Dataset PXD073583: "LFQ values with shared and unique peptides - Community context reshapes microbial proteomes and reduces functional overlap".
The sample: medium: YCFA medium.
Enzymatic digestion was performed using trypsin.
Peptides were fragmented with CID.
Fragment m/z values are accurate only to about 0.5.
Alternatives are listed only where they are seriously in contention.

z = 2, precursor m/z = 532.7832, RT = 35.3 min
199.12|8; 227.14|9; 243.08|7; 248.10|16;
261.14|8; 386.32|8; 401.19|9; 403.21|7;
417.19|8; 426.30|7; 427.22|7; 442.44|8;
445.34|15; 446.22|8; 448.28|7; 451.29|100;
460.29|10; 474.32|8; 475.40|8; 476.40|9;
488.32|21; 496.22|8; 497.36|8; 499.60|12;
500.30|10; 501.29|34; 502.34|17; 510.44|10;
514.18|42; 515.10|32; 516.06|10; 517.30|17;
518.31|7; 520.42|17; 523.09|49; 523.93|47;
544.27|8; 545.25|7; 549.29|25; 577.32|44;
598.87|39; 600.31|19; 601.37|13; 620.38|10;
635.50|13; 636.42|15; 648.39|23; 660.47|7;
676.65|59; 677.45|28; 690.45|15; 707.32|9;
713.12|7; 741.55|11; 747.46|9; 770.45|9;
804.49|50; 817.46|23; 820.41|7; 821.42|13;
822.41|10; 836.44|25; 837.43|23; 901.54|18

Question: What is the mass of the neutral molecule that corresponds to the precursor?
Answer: Evaluating 2 × (m/z − 1.00728) gives 1063.552 Da.

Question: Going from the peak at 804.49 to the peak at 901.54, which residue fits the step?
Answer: The separation is 97.05, consistent with proline (P) at residue mass 97.05.

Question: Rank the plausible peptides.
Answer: YPNITVETK
Certainty: 99%

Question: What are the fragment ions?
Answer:
243.08 → b2-18
248.10 → y2
261.14 → b2
451.29 → y8(2+)
460.29 → a4
476.40 → y4
488.32 → b4
577.32 → y5
660.47 → a6
690.45 → y6
804.49 → y7
817.46 → b7
901.54 → y8

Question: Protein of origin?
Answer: Multiple sugar transport system substrate-binding protein (SAMN02745229_01490, A0A1M5YHI3, Butyrivibrio fibrisolvens), residues 75 to 83.

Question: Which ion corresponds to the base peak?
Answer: m/z 451.29, ion y8(2+), the last 8 residues (PNITVETK), charge 2+.

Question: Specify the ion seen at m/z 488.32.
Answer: Identity of m/z 488.32: b4 - the first 4 residues (YPNI), charge 1+.

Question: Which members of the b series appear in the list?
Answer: b2, b4 and b7.